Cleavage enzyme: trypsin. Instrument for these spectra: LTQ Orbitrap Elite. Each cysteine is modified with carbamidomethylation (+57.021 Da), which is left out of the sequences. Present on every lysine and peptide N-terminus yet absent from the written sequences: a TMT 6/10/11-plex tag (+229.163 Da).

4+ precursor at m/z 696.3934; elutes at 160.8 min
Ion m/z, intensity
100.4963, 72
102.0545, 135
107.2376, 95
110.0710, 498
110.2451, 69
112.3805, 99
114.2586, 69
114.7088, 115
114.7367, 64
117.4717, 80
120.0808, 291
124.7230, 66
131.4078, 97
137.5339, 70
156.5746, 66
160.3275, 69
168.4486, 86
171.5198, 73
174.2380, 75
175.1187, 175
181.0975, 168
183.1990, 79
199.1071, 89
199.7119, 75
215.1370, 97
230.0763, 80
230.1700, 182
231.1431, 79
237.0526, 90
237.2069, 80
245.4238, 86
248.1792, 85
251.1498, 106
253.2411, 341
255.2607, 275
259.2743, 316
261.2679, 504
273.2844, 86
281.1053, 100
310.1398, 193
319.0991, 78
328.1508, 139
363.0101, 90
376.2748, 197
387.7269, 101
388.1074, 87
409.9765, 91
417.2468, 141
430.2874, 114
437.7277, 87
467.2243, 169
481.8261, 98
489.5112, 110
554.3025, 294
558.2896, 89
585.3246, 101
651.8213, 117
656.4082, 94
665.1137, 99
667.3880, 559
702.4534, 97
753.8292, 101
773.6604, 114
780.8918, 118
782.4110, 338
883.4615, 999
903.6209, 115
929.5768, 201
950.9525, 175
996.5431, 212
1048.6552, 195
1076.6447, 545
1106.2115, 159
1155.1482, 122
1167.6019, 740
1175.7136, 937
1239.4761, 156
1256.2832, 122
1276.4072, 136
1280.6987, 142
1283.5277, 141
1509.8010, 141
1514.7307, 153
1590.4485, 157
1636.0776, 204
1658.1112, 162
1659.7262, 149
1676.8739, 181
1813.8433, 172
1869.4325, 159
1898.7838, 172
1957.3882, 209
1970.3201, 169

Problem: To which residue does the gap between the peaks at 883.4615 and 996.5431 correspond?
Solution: Subtraction gives 113.0816, which matches the residue mass of leucine or isoleucine (L/I) (113.0841).

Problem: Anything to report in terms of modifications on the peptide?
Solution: Negative.

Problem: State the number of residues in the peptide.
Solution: Peptide length = 20 residues.

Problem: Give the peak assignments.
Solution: y1 175.1187, y3 417.2468, y4 554.3025, y5 667.3880, y6 782.4110, y7 883.4615, y8 996.5431, y10 1167.6019, y11 1280.6987, b2 702.4534, b4 929.5768, b5 1076.6447, b6 1175.7136, a5 1048.6552, PTE-H2O internal 310.1398, PTE internal 328.1508, TDLH internal 467.2243, imm. E 102.0545, imm. H 110.0710, imm. F 120.0808, intact tag 230.1700

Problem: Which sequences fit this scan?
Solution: KDVQFVPTELGNITDLHLER
Assignment confidence: 0.99

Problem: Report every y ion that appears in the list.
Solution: y1, y3, y4, y5, y6, y7, y8, y10 and y11.

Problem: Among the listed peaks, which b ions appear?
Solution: b2, b4, b5 and b6.